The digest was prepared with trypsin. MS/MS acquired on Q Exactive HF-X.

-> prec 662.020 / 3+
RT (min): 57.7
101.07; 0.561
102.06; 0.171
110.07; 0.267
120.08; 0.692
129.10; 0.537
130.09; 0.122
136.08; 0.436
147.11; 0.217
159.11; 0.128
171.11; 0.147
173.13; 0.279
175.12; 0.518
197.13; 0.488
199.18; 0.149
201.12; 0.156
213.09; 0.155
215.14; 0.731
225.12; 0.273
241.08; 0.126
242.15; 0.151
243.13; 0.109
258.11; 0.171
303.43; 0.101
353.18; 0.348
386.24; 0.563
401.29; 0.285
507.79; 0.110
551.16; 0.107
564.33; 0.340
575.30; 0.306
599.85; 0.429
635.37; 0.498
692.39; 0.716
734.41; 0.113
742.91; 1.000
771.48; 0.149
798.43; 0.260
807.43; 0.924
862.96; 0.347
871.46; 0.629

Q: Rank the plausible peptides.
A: ELQETNAALQDVRDLLR, 99%

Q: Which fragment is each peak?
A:
  742.91 y13(2+)
  807.43 y14(2+)
  215.14 a2
  692.39 y12(2+)
  871.46 y15(2+)
  386.24 y6(2+)
  101.07 immonium Q
  175.12 y1
  635.37 y11(2+)
  599.85 y10(2+)
  353.18 b3-H2O
  862.96 y15-NH3(2+)
  564.33 y9(2+)
  401.29 y3
  225.12 b2-H2O
  798.43 y14-H2O(2+)
  102.06 a1
  258.11 internal QE
  242.15 internal LQ
  771.48 y6
  507.79 y8(2+)
  243.13 b2

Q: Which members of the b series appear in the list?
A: b2.

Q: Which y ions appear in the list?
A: y1, y3, y6, y8, y9, y10, y11, y12, y13, y14 and y15.

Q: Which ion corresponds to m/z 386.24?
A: m/z 386.24, ion y6(2+), the last 6 residues (VRDLLR), charge 2+.